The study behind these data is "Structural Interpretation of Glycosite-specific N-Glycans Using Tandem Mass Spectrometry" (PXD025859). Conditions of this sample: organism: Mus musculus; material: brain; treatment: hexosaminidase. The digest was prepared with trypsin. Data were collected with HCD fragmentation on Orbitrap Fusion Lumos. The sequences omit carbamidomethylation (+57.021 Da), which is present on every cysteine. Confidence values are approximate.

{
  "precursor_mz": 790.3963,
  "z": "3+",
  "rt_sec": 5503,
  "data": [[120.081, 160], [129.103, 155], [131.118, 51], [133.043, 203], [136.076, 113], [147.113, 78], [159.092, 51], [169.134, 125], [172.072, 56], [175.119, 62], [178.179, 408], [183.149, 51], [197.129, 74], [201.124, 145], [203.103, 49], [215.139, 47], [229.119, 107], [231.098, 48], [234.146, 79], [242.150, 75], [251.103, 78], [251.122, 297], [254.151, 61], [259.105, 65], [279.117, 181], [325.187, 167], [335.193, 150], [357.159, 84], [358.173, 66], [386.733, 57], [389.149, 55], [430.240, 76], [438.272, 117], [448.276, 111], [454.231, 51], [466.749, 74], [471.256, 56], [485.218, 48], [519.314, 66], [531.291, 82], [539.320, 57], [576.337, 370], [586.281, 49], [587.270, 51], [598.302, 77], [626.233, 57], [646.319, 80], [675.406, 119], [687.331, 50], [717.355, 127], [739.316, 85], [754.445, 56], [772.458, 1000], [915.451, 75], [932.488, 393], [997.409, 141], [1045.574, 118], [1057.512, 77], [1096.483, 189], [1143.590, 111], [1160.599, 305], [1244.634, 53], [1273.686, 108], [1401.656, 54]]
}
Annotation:
y1 147.113
y2 234.146
y3 335.193
y4 448.276
y5 519.314
y6 576.337
y7 675.406
y8 772.458
y8(2+) 386.733
y9 932.488
y9(2+) 466.749
y10 1045.574
y11 1160.599
y12 1273.686
b2 279.117
b5 626.233
b6 739.316
b9 997.409
b10 1096.483
y1-18 129.103
y8-18 754.445
a2 251.122
internal PV-28 169.134
internal GN 172.072
internal PV 197.129
internal LS 201.124
internal LT 215.139
internal ID 229.119
internal GAL 242.150
internal PVG 254.151
internal SGN 259.105
internal PVGA 325.187
internal CPV 357.159
internal SGNV 358.173
internal DIC 389.149
internal PVGAL 438.272
internal PVGALT 539.320
imm(F) 120.081
imm(C(cam)) 133.043
Ranking:
1) MFMSELSGNVIDICPVGALTSK | 0.99
Modified residues: only the fixed ones; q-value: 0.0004; From protein: NADH-ubiquinone oxidoreductase 75 kDa subunit, mitochondrial (Ndufs1, Q91VD9); Residues: 213-234; Organism: Mus musculus; Order not fixed by the main ion series: M1-F2, M3-E5, S7-N9